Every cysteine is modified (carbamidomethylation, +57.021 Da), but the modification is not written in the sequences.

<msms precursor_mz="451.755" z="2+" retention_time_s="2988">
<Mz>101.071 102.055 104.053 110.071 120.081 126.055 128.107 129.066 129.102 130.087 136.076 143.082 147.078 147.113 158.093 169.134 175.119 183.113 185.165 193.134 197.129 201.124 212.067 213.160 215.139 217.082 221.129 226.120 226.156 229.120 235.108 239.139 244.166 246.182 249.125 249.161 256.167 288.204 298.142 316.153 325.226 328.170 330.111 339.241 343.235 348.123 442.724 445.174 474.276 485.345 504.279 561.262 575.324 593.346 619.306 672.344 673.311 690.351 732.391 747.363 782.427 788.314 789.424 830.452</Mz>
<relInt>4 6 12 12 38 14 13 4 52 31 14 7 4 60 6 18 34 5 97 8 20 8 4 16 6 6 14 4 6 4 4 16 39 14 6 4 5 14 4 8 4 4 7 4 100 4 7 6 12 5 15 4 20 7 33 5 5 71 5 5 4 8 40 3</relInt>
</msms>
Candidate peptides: {"IVDTMPVK": "confident, 99%"}
Modified residues: none
Cleavages seen: 7 of 7
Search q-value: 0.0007
From protein: Dumpy (692894, A0A8R2QU45)
Organism: Bombyx mori
Precursor neutral mass: 901.495 Da
Order not fixed by the main ion series: none
Labelled peaks: 147.113: y1; 246.182: y2; 343.235: y3; 474.276: y4; 575.324: y5; 690.351: y6; 789.424: y7; 213.160: b2; 129.102: y1-H2O; 130.087: y1-NH3; 325.226: y3-H2O; 672.344: y6-H2O; 185.165: a2; 169.134: int. PV-CO; 197.129: int. PV; 217.082: int. DT; 298.142: int. VDT-H2O; 316.153: int. VDT; 328.170: int. MPV; 330.111: int. DTM-H2O; 348.123: int. DTM; 445.174: int. DTMP; 104.053: imm M

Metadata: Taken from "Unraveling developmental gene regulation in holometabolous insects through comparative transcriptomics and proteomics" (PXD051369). Species sampled: Bombyx mori. Sample conditions: material: whole animal; time: pupa, day 3 post-pupation; stage: pupa. Proteins were cut into peptides with trypsin. Tandem mass spectra were obtained on Orbitrap Exploris 480 by means of HCD fragmentation.